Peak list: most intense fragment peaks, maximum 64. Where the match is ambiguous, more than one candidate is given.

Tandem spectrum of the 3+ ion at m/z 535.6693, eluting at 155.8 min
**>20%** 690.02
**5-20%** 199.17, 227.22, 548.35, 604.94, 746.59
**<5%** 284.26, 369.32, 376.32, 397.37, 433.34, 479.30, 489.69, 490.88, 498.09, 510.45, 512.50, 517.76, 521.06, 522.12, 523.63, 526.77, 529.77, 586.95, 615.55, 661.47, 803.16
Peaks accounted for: 746.59 = y4, 490.88 = y6 2+, 548.35 = y7 2+, 604.94 = y8 2+, 661.47 = y9 2+, 690.02 = y10 2+, 498.09 = y11 3+, 227.22 = b2, 284.26 = b3, 397.37 = b4, 510.45 = b5, 369.32 = a4
Best match: ILGLLDAYLK(+229.16)TR
ID confidence: firm
Modified residues: a TMT 6/10/11-plex tag on K10; Precursor mass error: -0.2 ppm; Explained intensity: 83%; Backbone bonds with an ion: 7 of 11; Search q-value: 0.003; Protein's organism: Homo sapiens; Measured neutral mass: 1603.986 Da; Order not shown by the fragments: A7-Y8, L9-R12

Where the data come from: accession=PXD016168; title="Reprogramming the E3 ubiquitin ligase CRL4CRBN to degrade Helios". Species: Homo sapiens. Conditions of this sample: run type: fraction series; strain: Jurkat; material: cells; health: T-cell acute lymphoblastic leukemia cell line; time: 4 hours; tmt channels: vehicle (DMSO) x3, ALV1 1 µM, ALV2 1 µM; fraction: 16. For digestion, trypsin was used. Note that the data were acquired on Orbitrap Fusion Lumos with CID fragmentation. The fragment scans are low resolution (about ±0.5 m/z).